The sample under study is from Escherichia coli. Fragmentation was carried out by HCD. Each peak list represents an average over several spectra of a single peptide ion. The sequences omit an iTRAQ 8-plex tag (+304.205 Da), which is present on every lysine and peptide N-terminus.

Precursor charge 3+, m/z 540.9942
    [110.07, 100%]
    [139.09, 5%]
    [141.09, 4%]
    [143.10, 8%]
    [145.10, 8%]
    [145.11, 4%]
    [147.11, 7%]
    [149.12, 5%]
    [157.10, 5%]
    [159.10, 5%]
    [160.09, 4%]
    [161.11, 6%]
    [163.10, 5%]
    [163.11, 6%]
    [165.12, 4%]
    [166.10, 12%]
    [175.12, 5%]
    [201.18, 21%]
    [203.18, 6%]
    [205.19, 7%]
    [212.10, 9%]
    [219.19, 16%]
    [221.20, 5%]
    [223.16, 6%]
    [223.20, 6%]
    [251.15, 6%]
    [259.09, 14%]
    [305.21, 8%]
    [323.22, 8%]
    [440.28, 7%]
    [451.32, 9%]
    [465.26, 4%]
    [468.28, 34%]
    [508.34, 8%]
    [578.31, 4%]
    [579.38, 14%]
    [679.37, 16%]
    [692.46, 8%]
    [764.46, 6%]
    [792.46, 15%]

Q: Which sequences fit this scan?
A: YPNLHLAGK (very high, 99%)

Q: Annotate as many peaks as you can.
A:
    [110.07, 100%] imm(H)
    [139.09, 5%] none
    [141.09, 4%] none
    [143.10, 8%] none
    [145.10, 8%] none
    [145.11, 4%] none
    [147.11, 7%] none
    [149.12, 5%] none
    [157.10, 5%] none
    [159.10, 5%] none
    [160.09, 4%] none
    [161.11, 6%] none
    [163.10, 5%] none
    [163.11, 6%] none
    [165.12, 4%] none
    [166.10, 12%] none
    [175.12, 5%] none
    [201.18, 21%] none
    [203.18, 6%] none
    [205.19, 7%] none
    [212.10, 9%] int PN
    [219.19, 16%] none
    [221.20, 5%] none
    [223.16, 6%] int LH-CO
    [223.20, 6%] none
    [251.15, 6%] int LH
    [259.09, 14%] none
    [305.21, 8%] intact tag
    [323.22, 8%] none
    [440.28, 7%] a(1)
    [451.32, 9%] y(1)
    [465.26, 4%] b(5)²⁺
    [468.28, 34%] b(1)
    [508.34, 8%] y(2)
    [578.31, 4%] none
    [579.38, 14%] y(3)
    [679.37, 16%] b(3)
    [692.46, 8%] y(4)
    [764.46, 6%] a(4)
    [792.46, 15%] b(4)

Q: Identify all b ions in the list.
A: b1, b3, b4 and b5.

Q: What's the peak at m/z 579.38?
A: The signal at m/z 579.38 corresponds to y(3), namely the last 3 residues (AGK), charge 1+.